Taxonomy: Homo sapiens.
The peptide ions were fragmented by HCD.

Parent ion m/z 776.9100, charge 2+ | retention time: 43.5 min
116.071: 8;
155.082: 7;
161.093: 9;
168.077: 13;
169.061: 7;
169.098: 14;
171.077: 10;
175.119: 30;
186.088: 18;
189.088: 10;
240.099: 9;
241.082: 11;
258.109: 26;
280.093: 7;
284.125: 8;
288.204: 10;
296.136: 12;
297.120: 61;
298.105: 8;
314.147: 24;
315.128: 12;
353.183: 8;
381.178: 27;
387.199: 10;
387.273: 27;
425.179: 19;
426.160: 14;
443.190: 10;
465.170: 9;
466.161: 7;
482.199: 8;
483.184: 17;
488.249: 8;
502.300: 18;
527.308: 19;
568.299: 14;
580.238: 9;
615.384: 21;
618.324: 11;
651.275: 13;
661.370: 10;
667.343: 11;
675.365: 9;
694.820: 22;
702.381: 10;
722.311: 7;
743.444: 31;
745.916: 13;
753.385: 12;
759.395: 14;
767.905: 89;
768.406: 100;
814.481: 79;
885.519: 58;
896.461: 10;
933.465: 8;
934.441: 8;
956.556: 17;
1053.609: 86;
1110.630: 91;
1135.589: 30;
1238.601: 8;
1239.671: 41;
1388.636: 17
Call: QGQEGPAAAQLDVLR
How sure: very high, 99%
Could also be: -
Formula: C65H109N21O23 | Calculated mass: 1551.8005 Da | Source protein: Guanine nucleotide exchange factor for Rab-3A (RAB3IL1, Q8TBN0) | Taxon: Homo sapiens | Measured neutral mass: 1551.805 Da | Stretches of unproven order: Q1-G2
Peaks accounted for:
155.082  int GP
168.077  b2-H2O
169.061  b2-NH3
169.098  int PA
175.119  y1
186.088  b2
240.099  int QE-H2O
258.109  int QE
284.125  int EGP
288.204  y2
296.136  b3-H2O
297.120  b3-NH3
314.147  b3
387.273  y3
425.179  b4-H2O
426.160  b4-NH3
443.190  b4
482.199  b5-H2O
483.184  b5-NH3
502.300  y4
527.308  y10^2+
580.238  b6-NH3
615.384  y5
651.275  b7-NH3
675.365  y13-H2O^2+
722.311  b8-NH3
743.444  y6
767.905  p-H2O^2+
768.406  p-H2O^2+ isotope
814.481  y7
885.519  y8
956.556  y9
1053.609  y10
1110.630  y11
1239.671  y12